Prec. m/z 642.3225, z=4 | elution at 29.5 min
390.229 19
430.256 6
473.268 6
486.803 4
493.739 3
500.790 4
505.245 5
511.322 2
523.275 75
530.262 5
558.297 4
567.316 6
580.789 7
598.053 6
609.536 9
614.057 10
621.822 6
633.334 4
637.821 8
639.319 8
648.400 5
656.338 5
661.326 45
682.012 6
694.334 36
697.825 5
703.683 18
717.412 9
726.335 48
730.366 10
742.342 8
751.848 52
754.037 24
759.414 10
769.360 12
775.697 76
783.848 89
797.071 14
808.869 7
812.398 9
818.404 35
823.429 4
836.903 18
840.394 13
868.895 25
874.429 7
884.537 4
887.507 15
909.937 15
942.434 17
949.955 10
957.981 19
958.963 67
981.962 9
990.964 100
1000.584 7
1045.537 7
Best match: IKTDKPFGIN[+0.9840]GSM[+15.9949]DLRDGVDASGR, probability 0.99
Calculated monoisotopic mass: 2565.2493 Da | Error: +4.5 ppm | Cleavages seen: 14 of 23 | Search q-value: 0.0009 | Measured neutral mass: 2565.261 Da | Order not fixed by the main ion series: T3-D4, S12-M13, L15-D17, G18-V19, D20-R24
Annotation: 990.96 y19++, 783.85 y15++, 775.70 y22+++, 523.28 y10++, 958.96 y19-CH4SO++, 751.85 y15-CH4SO++, 726.34 y14++, 661.33 y7, 694.33 y14-CH4SO++, 818.40 y23+++, 868.90 y17++, 836.90 y17-CH4SO++, 703.68 y20+++, 942.43 y18++, 887.51 b8, 840.39 y16++, 981.96 y19-H2O++, 637.82 parent-H2O++++, 580.79 y11++, 1045.54 y10, 1000.58 b9, 621.82 b12-NH3++, 697.83 y13++, 505.25 y5, 530.26 int. PFGIN[+0.9840], 558.30 b10++, 500.79 b9++

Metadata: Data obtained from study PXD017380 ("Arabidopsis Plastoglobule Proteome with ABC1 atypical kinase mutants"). Organism of origin: Arabidopsis thaliana. Recorded for this sample: strain: Col-0; time: 2.5 weeks growth; medium: soil, 16 hour photoperiod. Protease used: trypsin. Acquisition instrument: Q Exactive.